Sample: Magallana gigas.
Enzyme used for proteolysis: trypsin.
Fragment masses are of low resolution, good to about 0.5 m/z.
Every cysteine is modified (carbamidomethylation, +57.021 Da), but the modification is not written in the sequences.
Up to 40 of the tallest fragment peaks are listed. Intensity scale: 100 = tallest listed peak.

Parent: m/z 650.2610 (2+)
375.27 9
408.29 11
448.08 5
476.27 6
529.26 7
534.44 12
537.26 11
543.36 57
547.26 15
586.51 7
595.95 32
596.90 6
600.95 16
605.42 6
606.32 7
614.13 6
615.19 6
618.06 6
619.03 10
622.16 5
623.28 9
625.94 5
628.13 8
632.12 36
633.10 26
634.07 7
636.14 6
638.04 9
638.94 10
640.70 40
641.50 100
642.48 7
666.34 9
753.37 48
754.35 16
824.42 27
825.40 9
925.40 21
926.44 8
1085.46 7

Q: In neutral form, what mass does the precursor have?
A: It is 1298.507 Da, since (m/z − 1.00728) × 2 gives that value.

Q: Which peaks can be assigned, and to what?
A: y(3) = 408.29 | y(4) = 537.26 | y(5) = 666.34 | y(6) = 753.37 | y(7) = 824.42 | y(8) = 925.40 | y(9) = 1085.46 | y(9) 2+ = 543.36 | y(10) 2+ = 600.95 | b(3) = 375.27 | b(4) = 476.27 | b(5) = 547.26 | y(9)-H2O 2+ = 534.44 | b(5)-H2O = 529.26 | a(6) = 606.32 | p-H2O 2+ = 641.50 | y(6) 13C = 754.35 | y(7) 13C = 825.40 | y(8) 13C = 926.44

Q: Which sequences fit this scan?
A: VDCTASEETCK
Probability: 0.99

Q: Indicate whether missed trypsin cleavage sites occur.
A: No.